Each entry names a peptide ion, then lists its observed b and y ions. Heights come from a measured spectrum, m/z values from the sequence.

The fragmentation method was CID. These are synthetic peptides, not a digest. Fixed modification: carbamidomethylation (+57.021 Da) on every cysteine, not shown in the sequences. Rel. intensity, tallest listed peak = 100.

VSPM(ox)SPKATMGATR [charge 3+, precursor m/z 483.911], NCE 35
> (174.1055 1) y3++
> (175.1190 1) y1
> (187.1077 7) b2
> (202.6162 1) y4++
> (268.1365 1) y5++
> (276.1666 1) y2
> (284.1605 1) b3
> (318.6603 1) y6++
> (347.2037 1) y3
> (354.1789 1) y7++
> (372.1915 1) b7++
> (404.2252 2) y4
> (407.7100 1) b8++
> (431.1959 1) b4
> (458.2339 1) b9++
> (510.2688 1) y10++
> (518.2279 1) b5
> (523.7541 1) b10++
> (535.2657 1) y5
> (552.2648 1) b11++
> (583.7864 1) y11++
> (587.7834 1) b12++
> (615.2807 1) b6
> (632.3129 100) y12++
> (636.3134 1) y6
> (638.3073 1) b13++
> (675.8289 10) y13++
> (707.3505 1) y7
> (743.3756 1) b7
> (814.4128 1) b8
> (835.4454 1) y8
> (915.4604 1) b9
> (932.4982 1) y9
> (1046.5009 1) b10

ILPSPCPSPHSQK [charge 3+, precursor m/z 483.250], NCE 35
> (147.1128 1) y1
> (227.1754 13) b2
> (250.1348 1) y4++
> (275.1714 1) y2
> (298.6612 1) y5++
> (324.2282 1) b3
> (342.1772 1) y6++
> (362.2034 1) y3
> (390.7036 1) y7++
> (411.2602 1) b4
> (470.7189 1) y8++
> (499.2623 1) y4
> (508.3130 1) b5
> (519.2453 1) y9++
> (562.7613 1) y10++
> (587.2897 1) b11++
> (596.3151 1) y5
> (611.2877 100) y11++
> (651.3190 1) b12++
> (667.8297 1) y12++
> (668.3436 1) b6
> (683.3471 1) y6
> (765.3964 1) b7
> (780.3999 1) y7
> (852.4284 1) b8
> (940.4305 1) y8
> (1037.4833 1) y9

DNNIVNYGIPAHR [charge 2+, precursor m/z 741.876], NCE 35
> (230.0771 6) b2
> (312.1779 3) y2
> (344.1201 9) b3
> (383.2150 1) y3
> (407.2219 1) y7++
> (457.2041 12) b4
> (464.2434 1) y8++
> (480.2677 100) y4
> (556.2725 5) b5
> (570.3196 2) y10++
> (593.3518 6) y5
> (627.3411 6) y11++
> (650.3733 32) y6
> (670.3155 2) b6
> (684.3625 18) y12++
> (813.4366 15) y7
> (833.3788 9) b7
> (890.4003 4) b8
> (927.4796 35) y8
> (1003.4843 16) b9
> (1026.5480 43) y9
> (1100.5371 1) b10
> (1139.6320 3) y10
> (1171.5742 1) b11
> (1253.6749 1) y11
> (1308.6332 5) b12

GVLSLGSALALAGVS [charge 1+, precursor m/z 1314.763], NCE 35
> (470.2973 1) b5
> (517.2980 1) y6
> (527.3188 1) b6
> (614.3508 1) b7
> (630.3821 1) y7
> (685.3879 1) b8
> (788.4512 1) y9
> (798.4720 3) b9
> (845.4727 1) y10
> (869.5091 9) b10
> (958.5568 1) y11
> (982.5931 14) b11
> (1045.5887 1) y12
> (1053.6302 27) b12
> (1110.6517 25) b13
> (1158.6729 2) y13
> (1209.7201 100) b14
> (1257.7413 1) y14

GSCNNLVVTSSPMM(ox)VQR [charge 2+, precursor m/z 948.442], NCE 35
> (303.1775 3) y2
> (305.0914 1) b3
> (402.2459 4) y3
> (419.1343 1) b4
> (476.2230 2) y8++
> (533.1772 7) b5
> (549.2814 3) y4
> (576.2810 2) y10++
> (646.2614 7) b6
> (680.3218 2) y5
> (682.3572 5) y12++
> (739.3787 1) y13++
> (745.3298 15) b7
> (777.3746 59) y6
> (796.4001 1) y14++
> (844.3982 27) b8
> (864.4066 40) y7
> (876.4155 16) y15++
> (951.4387 1) y8
> (1032.4779 13) b10
> (1052.4863 100) y9
> (1119.5099 12) b11
> (1151.5547 100) y10
> (1250.6232 42) y11
> (1347.6031 1) b13
> (1363.7073 8) y12
> (1477.7501 4) y13
> (1494.6385 1) b14
> (1591.7931 1) y14
> (1593.7069 6) b15
> (1721.7655 6) b16
> (1751.8237 1) y15

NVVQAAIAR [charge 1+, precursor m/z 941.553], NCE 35
> (313.1870 27) b3
> (359.2401 11) y3
> (430.2773 19) y4
> (441.2456 19) b4
> (501.3144 28) y5
> (512.2827 59) b5
> (583.3198 100) b6
> (629.3729 17) y6
> (696.4039 50) b7
> (728.4413 21) y7
> (767.4410 20) b8
> (827.5098 16) y8

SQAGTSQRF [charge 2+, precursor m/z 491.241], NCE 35
> (166.0863 1) y1
> (216.0979 54) b2
> (269.1426 1) y4++
> (287.1350 23) b3
> (319.6665 1) y5++
> (322.1874 6) y2
> (344.1565 4) b4
> (348.1772 1) y6++
> (383.6957 2) y7++
> (408.7016 17) b8++
> (445.2041 8) b5
> (447.7250 3) y8++
> (450.2459 7) y3
> (532.2361 1) b6
> (537.2780 23) y4
> (638.3256 11) y5
> (660.2947 2) b7
> (695.3471 48) y6
> (766.3842 100) y7
> (816.3959 2) b8